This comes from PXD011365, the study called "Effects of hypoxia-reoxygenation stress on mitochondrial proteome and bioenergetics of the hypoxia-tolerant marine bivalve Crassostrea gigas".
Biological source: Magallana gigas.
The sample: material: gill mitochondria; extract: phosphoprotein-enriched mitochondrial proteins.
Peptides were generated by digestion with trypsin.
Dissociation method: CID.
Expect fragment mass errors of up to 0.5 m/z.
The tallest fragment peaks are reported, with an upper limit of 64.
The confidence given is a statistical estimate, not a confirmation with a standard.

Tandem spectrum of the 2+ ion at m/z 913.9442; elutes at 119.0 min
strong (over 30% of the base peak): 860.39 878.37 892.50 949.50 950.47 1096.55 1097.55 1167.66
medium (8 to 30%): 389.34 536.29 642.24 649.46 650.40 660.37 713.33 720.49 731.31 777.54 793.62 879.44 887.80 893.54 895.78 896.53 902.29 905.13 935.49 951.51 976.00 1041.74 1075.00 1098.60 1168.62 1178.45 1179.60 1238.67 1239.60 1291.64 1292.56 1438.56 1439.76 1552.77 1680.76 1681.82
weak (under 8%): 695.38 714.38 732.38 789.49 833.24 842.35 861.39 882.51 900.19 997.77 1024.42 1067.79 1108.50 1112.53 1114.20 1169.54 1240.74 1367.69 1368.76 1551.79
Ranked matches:
  ATSEAEAAFGN[+0.9840]GALFLEK [99%]
Modified residues: deamidation on N11 | Elemental formula: C81H123N19O29 | Error: +0.2 ppm | Matched intensity: 74% | Backbone bonds with an ion: 13 of 17 | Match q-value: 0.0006
Identified fragments: 389.34 y3 or b4, 536.29 y4, 642.24 b7-H2O, 649.46 y5, 660.37 b7, 713.33 b8-H2O, 714.38 b8-H2O isotope, 720.49 y6, 731.31 b8, 732.38 b8 isotope, 777.54 y7, 860.39 b9-H2O, 878.37 b9, 879.44 b9 isotope, 892.50 y8, 905.13 p-H2O(2+), 935.49 b10, 949.50 y9, 950.47 y9 isotope, 1096.55 y10, 1097.55 y10 isotope, 1167.66 y11, 1168.62 y11 isotope, 1178.45 b13, 1238.67 y12, 1239.60 y12 isotope, 1291.64 b14, 1292.56 b14 isotope, 1367.69 y13, 1368.76 y13 isotope, 1438.56 b15, 1439.76 b15 isotope, 1551.79 b16, 1680.76 b17, 1681.82 b17 isotope